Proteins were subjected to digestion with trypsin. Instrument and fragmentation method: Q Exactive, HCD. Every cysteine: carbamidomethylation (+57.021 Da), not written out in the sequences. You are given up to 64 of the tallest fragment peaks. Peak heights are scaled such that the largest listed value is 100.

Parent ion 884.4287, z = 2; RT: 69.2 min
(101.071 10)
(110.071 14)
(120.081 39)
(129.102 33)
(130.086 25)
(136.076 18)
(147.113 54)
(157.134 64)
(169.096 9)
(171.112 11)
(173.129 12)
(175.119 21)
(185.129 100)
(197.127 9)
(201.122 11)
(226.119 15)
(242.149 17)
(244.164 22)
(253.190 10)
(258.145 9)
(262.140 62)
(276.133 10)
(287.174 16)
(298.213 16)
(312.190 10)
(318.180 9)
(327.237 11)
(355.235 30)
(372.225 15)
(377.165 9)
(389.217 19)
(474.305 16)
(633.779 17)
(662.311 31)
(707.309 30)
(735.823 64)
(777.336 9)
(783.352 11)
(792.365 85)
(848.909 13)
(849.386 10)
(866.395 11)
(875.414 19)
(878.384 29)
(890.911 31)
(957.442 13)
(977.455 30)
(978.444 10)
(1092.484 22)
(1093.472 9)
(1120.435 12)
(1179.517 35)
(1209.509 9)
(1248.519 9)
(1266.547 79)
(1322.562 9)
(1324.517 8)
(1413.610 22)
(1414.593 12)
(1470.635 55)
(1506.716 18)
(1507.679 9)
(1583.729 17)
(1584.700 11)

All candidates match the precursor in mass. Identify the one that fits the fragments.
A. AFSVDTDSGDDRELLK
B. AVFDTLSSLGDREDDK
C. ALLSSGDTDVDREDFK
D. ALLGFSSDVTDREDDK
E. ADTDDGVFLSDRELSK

Best fit: D
Matched b and y ions stand at 3 for A, 9 for B, 8 for C, 22 for D and 2 for E.

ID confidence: 0.99
Fragment assignments:
imm F	120.081
y1-H2O	129.102
y1-NH3	130.086
y1	147.113
a2	157.134
internal LG	171.112
internal VT-CO	173.129
b2	185.129
internal VT	201.122
y2	262.140
b3	298.213
internal LGF	318.180
a4	327.237
b4	355.235
y3	377.165
y11^2	633.779
y5	662.311
y12^2	707.309
y13^2	735.823
y6	777.336
y14-H2O^2	783.352
y14^2	792.365
y15^2	848.909
prec-H2O^2	875.414
y7	878.384
y8	977.455
y9	1092.484
y10	1179.517
y11	1266.547
y12	1413.610
y13	1470.635
b14	1506.716
y14	1583.729